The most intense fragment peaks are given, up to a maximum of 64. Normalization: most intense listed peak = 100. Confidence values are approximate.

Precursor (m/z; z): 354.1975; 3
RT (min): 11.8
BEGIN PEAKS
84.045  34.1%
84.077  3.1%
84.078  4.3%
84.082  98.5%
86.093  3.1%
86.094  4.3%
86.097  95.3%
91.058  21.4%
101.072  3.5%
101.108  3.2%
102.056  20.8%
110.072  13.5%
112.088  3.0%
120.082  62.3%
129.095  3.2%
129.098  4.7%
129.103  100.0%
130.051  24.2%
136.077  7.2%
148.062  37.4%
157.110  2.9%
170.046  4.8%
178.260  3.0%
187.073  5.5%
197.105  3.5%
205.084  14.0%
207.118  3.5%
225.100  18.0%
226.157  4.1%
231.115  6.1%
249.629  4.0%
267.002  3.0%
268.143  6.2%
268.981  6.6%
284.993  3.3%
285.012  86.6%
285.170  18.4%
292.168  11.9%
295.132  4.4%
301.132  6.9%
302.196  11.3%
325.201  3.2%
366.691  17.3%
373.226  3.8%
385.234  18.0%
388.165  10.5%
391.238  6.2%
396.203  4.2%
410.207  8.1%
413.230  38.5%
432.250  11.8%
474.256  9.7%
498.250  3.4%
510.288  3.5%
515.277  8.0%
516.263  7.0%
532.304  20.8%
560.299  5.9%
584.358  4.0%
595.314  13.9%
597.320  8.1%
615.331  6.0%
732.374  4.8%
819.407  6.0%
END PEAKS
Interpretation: IKSHYKVGE
Certainty: confident, 99%
Modifications: none | Molecular formula: C48H77N13O14 | Precursor error: -0.6 ppm | Matched intensity: 45% | Backbone bonds with an ion: 7 of 8 | Neutral mass: 1059.571 Da | Termini: one end was not made by the enzyme | Stretches of unproven order: K6-V7
Assignments:
- imm K-NH3, 84.082
- imm L/I, 86.097
- y1, 148.062
- imm E-H2O, 84.045
- y1-H2O, 130.051
- imm E, 102.056
- y6^2+, 366.691
- y2, 205.084
- y5, 595.314
- imm H, 110.072
- y4, 432.250
- internal-SHY, 388.165
- y8^2+, 474.256
- y7^2+, 410.207
- imm Y, 136.077
- internal-KSHY, 516.263
- internal-YKV, 391.238
- y7, 819.407
- y2-H2O, 187.073
- y6, 732.374
- imm K, 101.108

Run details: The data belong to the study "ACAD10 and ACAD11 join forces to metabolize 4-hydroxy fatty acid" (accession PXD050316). Sample source (organism): Homo sapiens. Experimental condition: material: cell lysate affinity pull-down; extract: anti-HA pull-down. The proteins were cleaved with Glu-C. Acquisition details: instrument Orbitrap Fusion Lumos, fragmentation HCD.